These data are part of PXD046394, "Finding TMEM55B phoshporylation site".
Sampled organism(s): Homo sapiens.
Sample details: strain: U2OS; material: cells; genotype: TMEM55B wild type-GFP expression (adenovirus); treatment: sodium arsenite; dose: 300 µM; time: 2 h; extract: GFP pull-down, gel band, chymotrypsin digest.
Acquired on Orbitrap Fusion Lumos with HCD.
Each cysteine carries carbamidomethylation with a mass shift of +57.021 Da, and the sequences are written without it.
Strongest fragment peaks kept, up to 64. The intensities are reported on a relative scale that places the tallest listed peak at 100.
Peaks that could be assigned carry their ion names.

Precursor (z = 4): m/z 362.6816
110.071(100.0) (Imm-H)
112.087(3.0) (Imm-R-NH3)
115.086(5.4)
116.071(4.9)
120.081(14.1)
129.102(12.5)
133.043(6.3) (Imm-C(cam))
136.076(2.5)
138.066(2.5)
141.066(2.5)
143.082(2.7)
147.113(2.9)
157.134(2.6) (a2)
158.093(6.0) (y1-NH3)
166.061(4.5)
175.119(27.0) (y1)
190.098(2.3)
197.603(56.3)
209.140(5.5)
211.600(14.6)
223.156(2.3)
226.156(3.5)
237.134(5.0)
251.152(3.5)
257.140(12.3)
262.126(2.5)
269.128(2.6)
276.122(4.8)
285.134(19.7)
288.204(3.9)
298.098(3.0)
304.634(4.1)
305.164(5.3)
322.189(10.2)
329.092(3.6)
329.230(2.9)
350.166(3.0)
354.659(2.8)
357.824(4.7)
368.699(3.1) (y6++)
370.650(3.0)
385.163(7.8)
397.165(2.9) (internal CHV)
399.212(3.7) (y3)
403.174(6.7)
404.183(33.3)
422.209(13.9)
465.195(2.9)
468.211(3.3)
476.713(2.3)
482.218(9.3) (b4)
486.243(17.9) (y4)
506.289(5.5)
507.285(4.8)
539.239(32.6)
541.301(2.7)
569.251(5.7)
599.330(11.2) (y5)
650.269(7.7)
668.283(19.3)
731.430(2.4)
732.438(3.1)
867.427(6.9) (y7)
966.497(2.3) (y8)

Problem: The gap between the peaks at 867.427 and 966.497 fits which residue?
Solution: gap=99.070; residue=valine (V); residue mass=99.068

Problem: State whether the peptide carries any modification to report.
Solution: Modifications to report: none.

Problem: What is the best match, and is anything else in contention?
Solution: LACHVMHLSSHR (confidence 99%)

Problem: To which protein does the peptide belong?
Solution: tRNA (34-2'-O)-methyltransferase regulator WDR6 (WDR6, Q9NNW5), residues 828 to 839.

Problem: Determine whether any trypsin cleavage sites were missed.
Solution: Missed sites: 0.

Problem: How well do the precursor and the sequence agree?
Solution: The m/z calculates to 362.6816, so the error is 0.0 ppm.

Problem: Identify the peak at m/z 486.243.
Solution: m/z 486.243 is due to y4, that is, the last 4 residues (SSHR), charge 1+.